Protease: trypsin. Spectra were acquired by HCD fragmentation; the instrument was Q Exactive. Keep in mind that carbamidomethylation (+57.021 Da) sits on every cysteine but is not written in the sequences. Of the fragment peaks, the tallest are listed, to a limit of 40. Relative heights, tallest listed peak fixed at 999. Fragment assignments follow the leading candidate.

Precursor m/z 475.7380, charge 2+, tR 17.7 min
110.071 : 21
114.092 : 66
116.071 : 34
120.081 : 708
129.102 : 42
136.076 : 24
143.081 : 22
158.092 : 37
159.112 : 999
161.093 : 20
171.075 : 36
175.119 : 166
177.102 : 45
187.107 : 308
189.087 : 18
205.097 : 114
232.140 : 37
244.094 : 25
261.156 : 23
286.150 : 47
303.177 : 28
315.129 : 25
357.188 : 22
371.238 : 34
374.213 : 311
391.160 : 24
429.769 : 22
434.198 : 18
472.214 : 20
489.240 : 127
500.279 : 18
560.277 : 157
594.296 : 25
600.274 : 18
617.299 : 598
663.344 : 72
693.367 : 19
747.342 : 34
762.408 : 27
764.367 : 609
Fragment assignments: 175.12 y1 | 303.18 y2 | 374.21 y3 | 489.24 y4 | 560.28 y5 | 617.30 y6 | 764.37 y7 | 187.11 b2 | 158.09 y1-NH3 | 286.15 y2-NH3 | 357.19 y3-NH3 | 472.21 y4-NH3 | 600.27 y6-NH3 | 747.34 y7-NH3 | 159.11 a2 | 177.10 int. FG-CO | 205.10 int. FG | 244.09 int. GAD | 315.13 int. DAQ | 391.16 int. FGAD | 120.08 imm(F)
Leading candidate: SVFGADAQR (prob. 99%)
Modified residues: none
Calculated mass: 949.4617 Da
Explained intensity: 88%
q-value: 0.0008
Observed mass: 949.461 Da